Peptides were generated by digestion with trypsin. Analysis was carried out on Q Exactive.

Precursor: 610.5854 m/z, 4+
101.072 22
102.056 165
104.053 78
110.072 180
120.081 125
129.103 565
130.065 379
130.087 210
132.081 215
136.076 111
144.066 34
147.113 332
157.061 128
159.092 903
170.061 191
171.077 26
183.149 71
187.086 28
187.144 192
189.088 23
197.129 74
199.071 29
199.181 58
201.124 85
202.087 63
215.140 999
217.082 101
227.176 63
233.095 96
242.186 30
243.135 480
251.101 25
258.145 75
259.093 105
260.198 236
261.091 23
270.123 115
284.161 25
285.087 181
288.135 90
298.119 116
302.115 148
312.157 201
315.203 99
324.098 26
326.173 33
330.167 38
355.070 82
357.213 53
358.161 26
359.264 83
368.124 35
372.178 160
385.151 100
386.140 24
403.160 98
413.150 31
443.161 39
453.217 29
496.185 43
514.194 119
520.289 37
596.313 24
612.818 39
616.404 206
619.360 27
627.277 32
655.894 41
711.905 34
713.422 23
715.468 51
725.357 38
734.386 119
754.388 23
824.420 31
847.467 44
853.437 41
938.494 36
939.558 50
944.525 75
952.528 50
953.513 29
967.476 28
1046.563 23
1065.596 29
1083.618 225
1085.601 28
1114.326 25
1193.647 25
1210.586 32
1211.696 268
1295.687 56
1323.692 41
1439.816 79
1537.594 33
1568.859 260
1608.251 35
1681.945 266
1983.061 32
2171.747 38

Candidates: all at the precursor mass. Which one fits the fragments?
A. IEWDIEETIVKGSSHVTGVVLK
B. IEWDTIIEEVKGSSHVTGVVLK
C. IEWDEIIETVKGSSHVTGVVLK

Answer: B (IEWDTIIEEVKGSSHVTGVVLK). How many b and y ions does each candidate match? 10 for A, 13 for B and 10 for C.

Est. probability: 0.99
Assignments:
215.140	a2
159.092	imm W
129.103	y1-H2O
243.135	b2
147.113	y1
1211.696	y12
1681.945	y16
1568.859	y15
260.198	y2
1083.618	y11
130.087	y1-NH3
616.404	y6
312.157	internal DTI-H2O
110.072	imm H
102.056	imm E
372.178	internal IEE
302.115	internal WD
259.093	internal EE
217.082	internal DT
385.151	internal WDT-H2O
403.160	internal WDT
201.124	internal VT
359.264	y3
1439.816	y14
258.145	internal VTG
227.176	internal II
199.181	internal II-CO
357.213	internal EVK
715.468	y7
939.558	y9
853.437	b7-H2O
655.894	y13++
330.167	internal DTI
711.905	y14-NH3++
627.277	b5-H2O
1210.586	b10-H2O
242.186	y2-H2O
1065.596	y11-H2O
199.071	internal DT-H2O
358.161	internal EEV
189.088	internal DT-CO